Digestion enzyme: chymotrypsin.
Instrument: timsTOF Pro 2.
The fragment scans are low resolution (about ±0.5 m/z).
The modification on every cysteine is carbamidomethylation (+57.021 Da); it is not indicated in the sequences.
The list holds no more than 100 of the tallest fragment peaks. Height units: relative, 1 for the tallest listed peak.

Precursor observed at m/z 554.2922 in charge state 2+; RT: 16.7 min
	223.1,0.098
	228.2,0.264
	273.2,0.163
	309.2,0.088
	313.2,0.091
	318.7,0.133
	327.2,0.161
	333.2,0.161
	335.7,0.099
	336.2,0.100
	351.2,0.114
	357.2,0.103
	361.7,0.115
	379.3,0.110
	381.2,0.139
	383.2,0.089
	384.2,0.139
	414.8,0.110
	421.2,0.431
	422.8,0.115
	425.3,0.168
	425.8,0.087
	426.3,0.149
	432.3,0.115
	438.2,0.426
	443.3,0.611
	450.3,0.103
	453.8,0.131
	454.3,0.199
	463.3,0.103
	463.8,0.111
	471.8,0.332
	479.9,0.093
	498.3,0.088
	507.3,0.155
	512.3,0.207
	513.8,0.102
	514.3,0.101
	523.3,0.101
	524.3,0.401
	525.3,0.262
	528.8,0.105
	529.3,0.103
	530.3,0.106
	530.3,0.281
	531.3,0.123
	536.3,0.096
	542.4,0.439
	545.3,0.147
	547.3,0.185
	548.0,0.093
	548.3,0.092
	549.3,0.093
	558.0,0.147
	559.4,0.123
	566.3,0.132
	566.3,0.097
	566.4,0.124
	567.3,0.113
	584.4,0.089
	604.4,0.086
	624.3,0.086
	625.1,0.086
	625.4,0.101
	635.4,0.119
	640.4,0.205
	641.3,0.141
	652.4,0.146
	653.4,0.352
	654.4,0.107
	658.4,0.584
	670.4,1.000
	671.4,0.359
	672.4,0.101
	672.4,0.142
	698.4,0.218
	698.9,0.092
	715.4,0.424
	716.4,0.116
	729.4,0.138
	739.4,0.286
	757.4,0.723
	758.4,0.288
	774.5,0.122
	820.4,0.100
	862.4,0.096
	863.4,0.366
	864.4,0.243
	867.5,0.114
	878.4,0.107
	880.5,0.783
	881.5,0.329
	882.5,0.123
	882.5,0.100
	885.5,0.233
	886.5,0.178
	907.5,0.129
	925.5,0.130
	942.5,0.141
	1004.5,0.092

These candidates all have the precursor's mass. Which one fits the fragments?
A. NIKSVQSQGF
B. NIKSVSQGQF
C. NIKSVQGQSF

A, NIKSVQSQGF. Count of matched b and y ions: 15 for A, 10 for B and 11 for C.

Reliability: 99%
What each peak is: 223.1 = y2 +GF, 351.2 = y3 +Q, 438.2 = y4 +S, 566.3 = y5 +Q, 880.5 = y8 +KSV, 228.2 = b2 +NI, 443.3 = b4 +KS, 542.4 = b5 +V, 670.4 = b6 +Q, 757.4 = b7 +S, 885.5 = b8 +Q, 942.5 = b9 +G, 471.8 = b9 2+, 333.2 = y3-H2O, 421.2 = y4-NH3, 549.3 = y5-NH3, 862.4 = y8-H2O, 425.3 = b4-H2O, 524.3 = b5-H2O, 652.4 = b6-H2O, 653.4 = b6-NH3, 739.4 = b7-H2O, 867.5 = b8-H2O, 925.5 = b9-NH3, 545.3 = precursor-H2O 2+, 654.4 = b6-NH3 isotope, 671.4 = b6 isotope, 758.4 = b7 isotope, 881.5 = y8 isotope